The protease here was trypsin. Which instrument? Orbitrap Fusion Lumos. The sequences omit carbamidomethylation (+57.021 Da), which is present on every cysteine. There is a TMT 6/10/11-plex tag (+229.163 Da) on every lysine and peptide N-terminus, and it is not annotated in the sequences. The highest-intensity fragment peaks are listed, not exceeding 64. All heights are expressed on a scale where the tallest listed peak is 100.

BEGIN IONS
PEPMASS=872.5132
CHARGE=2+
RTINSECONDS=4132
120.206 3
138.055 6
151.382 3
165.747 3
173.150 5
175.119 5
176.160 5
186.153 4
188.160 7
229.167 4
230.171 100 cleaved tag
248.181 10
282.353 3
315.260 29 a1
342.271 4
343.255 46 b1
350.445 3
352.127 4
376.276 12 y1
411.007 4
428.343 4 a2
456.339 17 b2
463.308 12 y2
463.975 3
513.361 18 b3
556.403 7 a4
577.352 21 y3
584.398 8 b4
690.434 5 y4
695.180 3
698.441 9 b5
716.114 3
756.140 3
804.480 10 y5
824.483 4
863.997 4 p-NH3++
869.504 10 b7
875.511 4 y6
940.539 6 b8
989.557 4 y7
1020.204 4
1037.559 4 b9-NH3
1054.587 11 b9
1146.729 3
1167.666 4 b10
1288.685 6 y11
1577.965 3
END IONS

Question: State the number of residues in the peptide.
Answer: Number of residues: 13.

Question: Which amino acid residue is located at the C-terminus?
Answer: Lysine (K)

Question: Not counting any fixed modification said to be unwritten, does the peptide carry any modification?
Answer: No, there is none to report.

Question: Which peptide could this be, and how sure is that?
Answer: LLGANGNANINSK (prob. 99%)